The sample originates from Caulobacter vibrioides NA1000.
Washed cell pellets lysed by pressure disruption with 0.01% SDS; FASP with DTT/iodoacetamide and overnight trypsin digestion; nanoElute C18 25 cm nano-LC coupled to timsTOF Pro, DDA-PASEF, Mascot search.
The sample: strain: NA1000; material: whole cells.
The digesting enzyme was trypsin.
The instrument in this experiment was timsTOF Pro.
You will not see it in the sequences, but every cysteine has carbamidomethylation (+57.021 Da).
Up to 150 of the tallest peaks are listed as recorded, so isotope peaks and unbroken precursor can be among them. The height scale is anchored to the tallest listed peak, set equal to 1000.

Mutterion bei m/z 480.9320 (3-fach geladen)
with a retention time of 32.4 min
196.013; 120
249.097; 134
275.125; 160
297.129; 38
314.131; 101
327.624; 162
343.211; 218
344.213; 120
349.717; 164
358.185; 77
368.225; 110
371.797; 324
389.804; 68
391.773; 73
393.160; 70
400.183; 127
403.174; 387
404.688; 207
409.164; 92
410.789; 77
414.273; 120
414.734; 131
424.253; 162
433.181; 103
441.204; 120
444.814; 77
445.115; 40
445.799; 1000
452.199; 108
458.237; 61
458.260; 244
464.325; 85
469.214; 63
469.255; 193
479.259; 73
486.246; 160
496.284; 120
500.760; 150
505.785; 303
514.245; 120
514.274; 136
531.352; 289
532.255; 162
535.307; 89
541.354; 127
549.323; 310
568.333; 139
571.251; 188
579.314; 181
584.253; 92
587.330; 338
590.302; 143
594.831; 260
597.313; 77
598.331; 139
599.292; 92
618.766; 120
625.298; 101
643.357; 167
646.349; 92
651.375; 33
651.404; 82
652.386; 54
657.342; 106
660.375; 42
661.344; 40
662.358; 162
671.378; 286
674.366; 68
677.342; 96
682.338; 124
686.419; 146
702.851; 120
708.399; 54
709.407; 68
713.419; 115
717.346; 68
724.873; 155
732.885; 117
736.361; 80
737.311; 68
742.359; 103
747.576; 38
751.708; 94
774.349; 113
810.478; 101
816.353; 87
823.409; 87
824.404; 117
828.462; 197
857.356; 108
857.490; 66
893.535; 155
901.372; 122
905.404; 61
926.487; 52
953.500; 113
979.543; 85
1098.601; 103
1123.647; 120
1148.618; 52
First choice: VGPLM[+15.9949]VEIKDPAR
Certainty: fairly high
Formula: C63H109N17O19S | Mass error: -4.5 ppm | Bond coverage: 6 of 12 | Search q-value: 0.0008 | Source protein: ABC-type transporter, permease component (CCNA_02172, A0A0H3C964) | Residues: 228-240 | Protein's organism: Caulobacter vibrioides | Residues whose order the peaks leave open: G2-M5, E7-K9, A12-R13
Peak labels: y3 at 343.211 | y4 at 458.237 | y7 at 828.462 | y7^2 at 414.734 | y12^2 at 671.378 | b5 at 514.274 | b10 at 1098.601 | b11^2 at 598.331 | y4-NH3 at 441.204 | y5-H2O at 568.333 | y10-CH4SO at 1123.647 | y12-H2O^2 at 662.358